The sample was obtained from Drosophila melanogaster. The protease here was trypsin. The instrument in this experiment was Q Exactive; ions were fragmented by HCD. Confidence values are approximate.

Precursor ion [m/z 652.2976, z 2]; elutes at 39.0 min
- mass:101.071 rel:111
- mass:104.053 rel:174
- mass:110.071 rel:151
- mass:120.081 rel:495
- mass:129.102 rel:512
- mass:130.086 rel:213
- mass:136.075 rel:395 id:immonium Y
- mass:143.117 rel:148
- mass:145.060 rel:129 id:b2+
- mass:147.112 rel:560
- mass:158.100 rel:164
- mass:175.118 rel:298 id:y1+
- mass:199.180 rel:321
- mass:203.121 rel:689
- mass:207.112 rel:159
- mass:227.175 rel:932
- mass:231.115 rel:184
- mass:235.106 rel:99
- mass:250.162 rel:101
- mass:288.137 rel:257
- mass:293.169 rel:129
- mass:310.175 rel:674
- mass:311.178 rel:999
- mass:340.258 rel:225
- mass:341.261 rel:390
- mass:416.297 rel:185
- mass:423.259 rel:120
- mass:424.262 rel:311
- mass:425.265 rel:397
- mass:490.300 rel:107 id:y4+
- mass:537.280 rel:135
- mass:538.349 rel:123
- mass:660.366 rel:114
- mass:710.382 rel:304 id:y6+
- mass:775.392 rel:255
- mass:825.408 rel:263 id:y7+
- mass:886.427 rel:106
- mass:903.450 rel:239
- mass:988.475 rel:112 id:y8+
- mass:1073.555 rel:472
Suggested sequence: SGGNYDGYTTLR 0.90
Mass error: -2.6 ppm
Share of listed intensity explained: 14%
Backbone bonds with an ion: 6 of 11
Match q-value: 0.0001
Measured neutral mass: 1302.581 Da
Order taken from the database: S1-G2, G3-N4, G7-Y8, T9-L11